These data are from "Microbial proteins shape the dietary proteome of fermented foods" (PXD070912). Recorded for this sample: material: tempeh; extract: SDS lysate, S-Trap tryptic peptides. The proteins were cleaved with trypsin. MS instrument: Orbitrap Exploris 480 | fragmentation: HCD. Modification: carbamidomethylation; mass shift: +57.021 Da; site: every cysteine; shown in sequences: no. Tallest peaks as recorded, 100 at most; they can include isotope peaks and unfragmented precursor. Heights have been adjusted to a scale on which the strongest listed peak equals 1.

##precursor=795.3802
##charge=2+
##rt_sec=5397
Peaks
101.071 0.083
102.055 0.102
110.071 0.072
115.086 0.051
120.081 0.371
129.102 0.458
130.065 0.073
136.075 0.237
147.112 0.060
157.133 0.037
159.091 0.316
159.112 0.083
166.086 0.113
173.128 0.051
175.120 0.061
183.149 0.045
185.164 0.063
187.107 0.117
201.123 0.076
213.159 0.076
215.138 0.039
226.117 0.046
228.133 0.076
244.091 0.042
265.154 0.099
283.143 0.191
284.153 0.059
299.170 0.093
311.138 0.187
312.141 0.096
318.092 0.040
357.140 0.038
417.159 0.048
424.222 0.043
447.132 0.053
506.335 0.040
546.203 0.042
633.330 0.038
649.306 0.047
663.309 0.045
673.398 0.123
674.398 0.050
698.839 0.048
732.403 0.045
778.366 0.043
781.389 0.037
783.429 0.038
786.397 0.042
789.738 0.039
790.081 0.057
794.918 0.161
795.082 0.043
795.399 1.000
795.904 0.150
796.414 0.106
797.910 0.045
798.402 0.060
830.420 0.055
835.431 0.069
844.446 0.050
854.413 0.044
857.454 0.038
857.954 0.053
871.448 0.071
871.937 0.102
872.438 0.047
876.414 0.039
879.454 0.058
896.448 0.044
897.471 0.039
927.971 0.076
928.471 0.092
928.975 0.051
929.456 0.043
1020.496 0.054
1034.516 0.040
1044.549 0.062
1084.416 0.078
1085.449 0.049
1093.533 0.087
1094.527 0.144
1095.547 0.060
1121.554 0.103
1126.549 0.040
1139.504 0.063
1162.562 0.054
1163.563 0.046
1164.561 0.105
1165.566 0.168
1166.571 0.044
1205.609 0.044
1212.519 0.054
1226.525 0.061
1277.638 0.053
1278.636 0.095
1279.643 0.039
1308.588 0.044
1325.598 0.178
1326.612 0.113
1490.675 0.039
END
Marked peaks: 102.06 Imm-E, 120.08 Imm-F, 136.08 Imm-Y, 159.11 a2+, 166.09 y1+, 187.11 b2+, 265.15 y2+, 318.09 SDD internal, 417.16 b4+, 447.13 SDDE internal, 506.34 y4+, 546.20 b5+, 663.31 b11++, 783.43 y6+, 897.47 y7+, 1044.55 y8+, 1084.42 b9+, 1212.52 b10+, 1308.59 b11-NH3+, 1325.60 b11+, 1326.61 b11+ isotope, 1490.68 y12+
Peptide candidates:
1. VSDDEFNNYKLVF (confidence 99%)
Mods: none
Precursor error: +3.1 ppm
Intensity explained: 23%
Observed mass: 1588.746 Da
Termini: one end was not made by the enzyme
Order not shown by the fragments: N8-Y9